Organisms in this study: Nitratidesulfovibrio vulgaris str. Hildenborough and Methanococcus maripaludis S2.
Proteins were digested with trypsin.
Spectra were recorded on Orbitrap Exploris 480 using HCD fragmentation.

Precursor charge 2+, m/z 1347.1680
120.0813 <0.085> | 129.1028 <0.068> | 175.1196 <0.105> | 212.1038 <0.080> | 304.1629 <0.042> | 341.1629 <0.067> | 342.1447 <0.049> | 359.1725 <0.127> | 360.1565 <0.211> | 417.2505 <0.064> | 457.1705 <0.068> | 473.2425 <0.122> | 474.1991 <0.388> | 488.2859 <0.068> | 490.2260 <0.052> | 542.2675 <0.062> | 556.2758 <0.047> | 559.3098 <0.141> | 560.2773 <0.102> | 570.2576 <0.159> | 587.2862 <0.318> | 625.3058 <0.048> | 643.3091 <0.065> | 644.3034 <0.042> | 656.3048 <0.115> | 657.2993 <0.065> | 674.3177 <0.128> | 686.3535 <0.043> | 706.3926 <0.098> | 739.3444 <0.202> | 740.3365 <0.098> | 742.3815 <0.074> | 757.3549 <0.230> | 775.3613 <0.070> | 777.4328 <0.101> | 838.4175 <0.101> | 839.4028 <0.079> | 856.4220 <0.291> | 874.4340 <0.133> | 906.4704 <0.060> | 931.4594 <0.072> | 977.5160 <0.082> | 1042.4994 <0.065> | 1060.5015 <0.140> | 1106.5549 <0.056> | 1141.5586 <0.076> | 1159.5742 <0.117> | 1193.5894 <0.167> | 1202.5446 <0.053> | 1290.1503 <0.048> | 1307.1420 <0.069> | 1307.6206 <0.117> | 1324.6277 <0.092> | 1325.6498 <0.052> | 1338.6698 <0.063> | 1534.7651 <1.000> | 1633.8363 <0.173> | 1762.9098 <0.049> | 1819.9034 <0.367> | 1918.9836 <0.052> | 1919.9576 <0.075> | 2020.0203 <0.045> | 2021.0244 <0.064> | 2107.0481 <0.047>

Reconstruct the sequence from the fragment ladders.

Precursor m/z 1347.1680, charge 2+, neutral mass 2692.321 Da.

The y-ion series, read from the C-terminus, with a start of 19.018 (water plus a proton):
y1 175.1196: +156.1018 = R
y2 304.1629: +129.0433 = E
y3 417.2505: +113.0876 = L/I
y4 488.2859: +71.0354 = A
y6 706.3926: +218.1067 = a gap, perhaps A + F
y7 777.4328: +71.0402 = A
y8 906.4704: +129.0376 = E
y9 977.5160: +71.0456 = A
y10 1106.5549: +129.0389 = E
y11 1193.5894: +87.0345 = S
y12 1324.6277: +131.0383 = M
y14 1534.7651: +210.1374 = a gap, perhaps L/I + P
y15 1633.8363: +99.0712 = V
y? 1819.9034: +186.0671 = a gap, perhaps W, or A + D, or E + G
y? 1918.9836: +99.0802 = V
y? 2020.0203: +101.0367 = T
y? 2107.0481: +87.0278 = S
MH+ minus the last y ion: 586.28 = an unread stretch

Starting from a proton (1.007), the b series reads from the N-terminus:
b2 212.1038: +211.0965 = a gap, perhaps N + P
b3 359.1725: +147.0687 = F
b4 474.1991: +115.0266 = D
b5 587.2862: +113.0871 = L/I
b6 674.3177: +87.0315 = S
b7 775.3613: +101.0436 = T
b8 874.4340: +99.0727 = V
b9 931.4594: +57.0254 = G
b10 1060.5015: +129.0421 = E
b11 1159.5742: +99.0727 = V

Combined: {211.0965}FDLSTVGEV{210.1374}MSEAEA{218.1067}ALER. These steps give only the mass of each gap. L is written for L/I.

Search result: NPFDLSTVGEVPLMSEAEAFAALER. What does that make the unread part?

211.0965 Da is NP, whose residues add up to 211.096.
210.1374 Da is PL, whose residues add up to 210.137.
218.1067 Da is FA, whose residues add up to 218.106.
Calculated mass 2692.305 Da; observed 2692.321 Da.

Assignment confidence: 0.99
Peak labels: 175.12 y1+ | 304.16 y2+ | 417.25 y3+ | 488.29 y4+ | 706.39 y6+ | 777.43 y7+ | 906.47 y8+ | 977.52 y9+ | 1106.55 y10+ | 1193.59 y11+ | 1324.63 y12+ | 1534.77 y14+ | 1633.84 y15+ | 1819.90 y17+ | 1918.98 y18+ | 2020.02 y19+ | 2107.05 y20+ | 1290.15 y24++ | 212.10 b2+ | 359.17 b3+ | 474.20 b4+ | 587.29 b5+ | 674.32 b6+ | 775.36 b7+ | 874.43 b8+ | 931.46 b9+ | 1060.50 b10+ | 1159.57 b11+ | 341.16 b3-H2O+ | 342.14 b3-NH3+ | 457.17 b4-NH3+ | 570.26 b5-NH3+ | 656.30 b6-H2O+ | 657.30 b6-NH3+ | 757.35 b7-H2O+ | 856.42 b8-H2O+ | 1042.50 b10-H2O+ | 1141.56 b11-H2O+ | 1338.67 precursor-NH3++ | 360.16 int(PFD) | 473.24 int(PFDL) | 560.28 int(PFDLS) | 120.08 immonium F | 2021.02 y19+ M+1